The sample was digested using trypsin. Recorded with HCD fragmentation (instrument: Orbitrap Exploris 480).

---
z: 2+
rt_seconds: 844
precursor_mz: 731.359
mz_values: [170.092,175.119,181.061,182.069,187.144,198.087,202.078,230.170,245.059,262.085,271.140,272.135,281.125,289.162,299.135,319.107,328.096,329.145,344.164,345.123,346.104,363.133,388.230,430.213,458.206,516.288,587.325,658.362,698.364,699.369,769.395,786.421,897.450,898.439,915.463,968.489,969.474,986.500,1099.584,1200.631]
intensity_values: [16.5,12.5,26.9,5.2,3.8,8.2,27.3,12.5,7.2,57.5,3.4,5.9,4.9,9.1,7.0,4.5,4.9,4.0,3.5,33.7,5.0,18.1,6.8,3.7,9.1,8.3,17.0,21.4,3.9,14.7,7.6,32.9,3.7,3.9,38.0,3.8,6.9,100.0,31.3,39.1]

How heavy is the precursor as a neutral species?
1460.703 Da, obtained as 2 × (m/z − 1.00728).

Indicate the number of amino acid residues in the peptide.
The peptide has 13 residues.

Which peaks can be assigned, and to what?
175.119 y1 +R, 289.162 y2 +N, 388.230 y3 +V, 516.288 y4 +Q, 587.325 y5 +A, 658.362 y6 +A, 786.421 y7 +Q, 915.463 y8 +E, 986.500 y9 +A, 1099.584 y10 +I, 1200.631 y11 +T, 262.085 b2 +NM[Oxidation], 363.133 b3 +T, 272.135 y2-17, 769.395 y7-17, 897.450 y8-18, 898.439 y8-17, 968.489 y9-18, 969.474 y9-17, 198.087 b2-64, 245.059 b2-17, 299.135 b3-64, 345.123 b3-18, 346.104 b3-17, 458.206 b4-18, 271.140 int. QAA, 329.145 int. AEQ

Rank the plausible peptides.
  NM[Oxidation]TIAEQAAQVNR: 99%

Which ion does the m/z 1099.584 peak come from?
The ion at m/z 1099.584 is y10, corresponding to the last 10 residues (IAEQAAQVNR), charge 1+.

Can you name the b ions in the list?
b2 and b3.

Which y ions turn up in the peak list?
y1, y2, y3, y4, y5, y6, y7, y8, y9, y10 and y11.

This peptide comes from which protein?
Inosine-5'-monophosphate dehydrogenase (guaB, A0A5R9PSR5, Chryseobacterium indologenes), residues 76 to 88 (other genes whose proteins hold it: 1).